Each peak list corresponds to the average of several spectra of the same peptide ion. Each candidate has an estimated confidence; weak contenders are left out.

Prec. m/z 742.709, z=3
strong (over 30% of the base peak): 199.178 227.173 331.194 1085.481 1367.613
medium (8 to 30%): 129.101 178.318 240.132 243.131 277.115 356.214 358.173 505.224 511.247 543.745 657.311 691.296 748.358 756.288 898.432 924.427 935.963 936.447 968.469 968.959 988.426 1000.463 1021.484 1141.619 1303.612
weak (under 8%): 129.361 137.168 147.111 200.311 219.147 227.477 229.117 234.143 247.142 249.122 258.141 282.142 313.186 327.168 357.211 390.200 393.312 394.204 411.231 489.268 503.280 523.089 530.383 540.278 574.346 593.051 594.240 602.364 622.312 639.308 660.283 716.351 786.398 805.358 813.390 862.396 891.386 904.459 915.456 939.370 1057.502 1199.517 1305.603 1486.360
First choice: IIEFVEKPANPPSM(ox)PNDPSK
Posterior probability: 99%
Mods: oxidation on M14
Calculated monoisotopic mass: 2225.1038 Da
Backbone bonds with an ion: 13 of 19
From protein: Glucose-1-phosphate adenylyltransferase (glgC, P0A6V1)
Protein positions: 189-208
Order taken from the database: V5-E6, P8-A9, S13-M14, P15-D17
Fragment annotation:
129.101,y1-H2O
147.111,y1
199.178,a2
219.147,int(FV-CO)
227.173,b2
229.117,int(VE)
234.143,y2
240.132,int(EK-H2O)
243.131,int(IE)
247.142,int(FV)
249.122,int(EF-CO)
258.141,int(EK)
277.115,int(EF)
282.142,int(PPS)
313.186,y3-H2O
331.194,y3
356.214,b3
357.211,int(VEK)
390.200,int(IEF)
411.231,int(KPAN)
489.268,int(IEFV)
503.280,b4
505.224,int(EFVE)
639.308,y6-H2O
657.311,y6
716.351,y14-CH4SO(2+)
748.358,y14(2+)
862.396,y16(2+)
891.386,y8
924.427,y9-CH4SO
968.469,y18-CH4SO(2+)
968.959,y18-CH4SO(2+)+i
988.426,y9
1000.463,y18(2+)
1021.484,y10-CH4SO
1085.481,y10
1141.619,b10
1199.517,y11
1303.612,y13-CH4SO
1367.613,y13

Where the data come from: The biological source of the sample is Escherichia coli. Method used for fragmentation: HCD.